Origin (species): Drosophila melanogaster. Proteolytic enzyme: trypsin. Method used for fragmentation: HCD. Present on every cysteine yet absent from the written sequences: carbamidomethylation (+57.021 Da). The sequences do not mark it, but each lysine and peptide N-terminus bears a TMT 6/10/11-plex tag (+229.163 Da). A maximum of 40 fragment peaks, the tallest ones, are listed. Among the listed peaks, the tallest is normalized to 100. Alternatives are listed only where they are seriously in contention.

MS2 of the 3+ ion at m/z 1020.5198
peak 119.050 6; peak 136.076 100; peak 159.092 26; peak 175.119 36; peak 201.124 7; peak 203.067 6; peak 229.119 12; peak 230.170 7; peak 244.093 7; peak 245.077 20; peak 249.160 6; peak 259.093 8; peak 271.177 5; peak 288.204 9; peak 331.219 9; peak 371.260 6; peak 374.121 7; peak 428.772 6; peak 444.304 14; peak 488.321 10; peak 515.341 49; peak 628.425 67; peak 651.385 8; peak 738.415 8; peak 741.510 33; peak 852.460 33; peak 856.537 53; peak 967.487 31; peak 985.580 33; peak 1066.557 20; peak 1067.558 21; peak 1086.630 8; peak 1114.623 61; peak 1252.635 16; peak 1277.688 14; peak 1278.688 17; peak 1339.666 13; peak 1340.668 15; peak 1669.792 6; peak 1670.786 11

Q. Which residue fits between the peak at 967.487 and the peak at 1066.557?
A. Between the peaks lies a gap of 99.070, matching valine (V), for which the residue mass is 99.068.

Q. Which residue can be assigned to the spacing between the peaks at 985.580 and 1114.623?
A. The gap is 129.043, which matches glutamate (E), residue mass 129.043.

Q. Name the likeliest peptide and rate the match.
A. {"TLALLDEEYLSDQSWVDNSYSLIR": "confident"}

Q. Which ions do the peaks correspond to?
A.
136.076	Y immonium
159.092	W immonium
175.119	y1
201.124	int(LS)
203.067	int(SD)
229.119	int(LD)
230.170	tag ion
244.093	int(DQ)
245.077	int(DE)
259.093	int(EE)
271.177	y2-NH3
288.204	y2
331.219	b1
374.121	int(DEE)
444.304	b2
488.321	y4
515.341	b3
628.425	b4
651.385	y5
738.415	y6
741.510	b5
852.460	y7
856.537	b6
967.487	y8
985.580	b7
1066.557	y9
1067.558	y9 iso1
1086.630	a8
1114.623	b8
1252.635	y10
1277.688	b9
1278.688	b9 iso1
1339.666	y11
1340.668	y11 iso1
1669.792	y14
1670.786	y14 iso1